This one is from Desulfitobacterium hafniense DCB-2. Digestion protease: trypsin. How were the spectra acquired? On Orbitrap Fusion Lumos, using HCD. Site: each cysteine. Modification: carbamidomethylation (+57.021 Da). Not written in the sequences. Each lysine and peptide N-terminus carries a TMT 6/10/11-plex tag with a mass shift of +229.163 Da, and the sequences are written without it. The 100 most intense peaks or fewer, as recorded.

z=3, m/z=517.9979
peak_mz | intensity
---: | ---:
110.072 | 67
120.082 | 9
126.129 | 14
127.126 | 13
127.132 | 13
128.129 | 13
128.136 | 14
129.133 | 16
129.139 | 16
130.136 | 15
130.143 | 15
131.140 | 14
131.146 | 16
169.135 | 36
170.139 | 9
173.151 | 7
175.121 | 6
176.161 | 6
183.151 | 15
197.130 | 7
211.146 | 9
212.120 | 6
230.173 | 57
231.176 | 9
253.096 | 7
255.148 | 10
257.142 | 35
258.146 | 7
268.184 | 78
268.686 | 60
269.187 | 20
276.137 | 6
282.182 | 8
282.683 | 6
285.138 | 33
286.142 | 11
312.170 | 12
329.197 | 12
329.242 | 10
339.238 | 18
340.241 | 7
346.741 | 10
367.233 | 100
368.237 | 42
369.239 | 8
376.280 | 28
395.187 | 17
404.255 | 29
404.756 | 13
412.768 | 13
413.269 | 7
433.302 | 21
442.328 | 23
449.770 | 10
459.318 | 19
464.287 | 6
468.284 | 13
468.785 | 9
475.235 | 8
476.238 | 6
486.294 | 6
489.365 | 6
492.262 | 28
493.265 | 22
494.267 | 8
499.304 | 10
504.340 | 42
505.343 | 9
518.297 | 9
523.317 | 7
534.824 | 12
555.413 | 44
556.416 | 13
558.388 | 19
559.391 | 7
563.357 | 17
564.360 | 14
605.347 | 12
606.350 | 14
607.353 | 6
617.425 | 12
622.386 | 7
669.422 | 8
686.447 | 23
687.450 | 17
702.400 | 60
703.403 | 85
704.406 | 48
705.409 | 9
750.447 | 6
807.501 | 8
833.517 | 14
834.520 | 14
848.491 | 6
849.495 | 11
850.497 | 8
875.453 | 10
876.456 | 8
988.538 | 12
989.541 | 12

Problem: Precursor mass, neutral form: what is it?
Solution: Computed: 1550.972 Da. Method: (m/z − 1.00728) × 3.

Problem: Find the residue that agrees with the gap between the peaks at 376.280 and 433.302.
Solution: They sit 57.022 apart, and that matches glycine (G) (residue mass 57.021).

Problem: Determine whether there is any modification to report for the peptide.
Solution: Nope.

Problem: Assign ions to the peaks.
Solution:
y1	376.28
y2	433.30
y3	504.34
y4	617.43
b1	329.24
b2	442.33
b3	555.41
b4(2+)	346.74
b5	807.50
b5(2+)	404.26
b6(2+)	468.28
imm(H)	110.07
tag ion	230.17
reporter ion	126.13
reporter ion	127.13
reporter ion	127.13
reporter ion	128.13
reporter ion	128.14
reporter ion	129.13
reporter ion	129.14
reporter ion	130.14
reporter ion	130.14
reporter ion	131.14
reporter ion	131.15
tag ion isotope	231.18
b5(2+) isotope	404.76
b6(2+) isotope	468.79
y3 isotope	505.34
b3 isotope	556.42

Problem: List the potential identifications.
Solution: VILHDQIAGK, probability 99%
Apparently also in the isolation window: HPVLGDPLYGPR [z=3] - y1 175.12, y3 329.20, b2 464.29, y4 492.26, b3 563.36, y5 605.35, y6 702.40, b6 848.49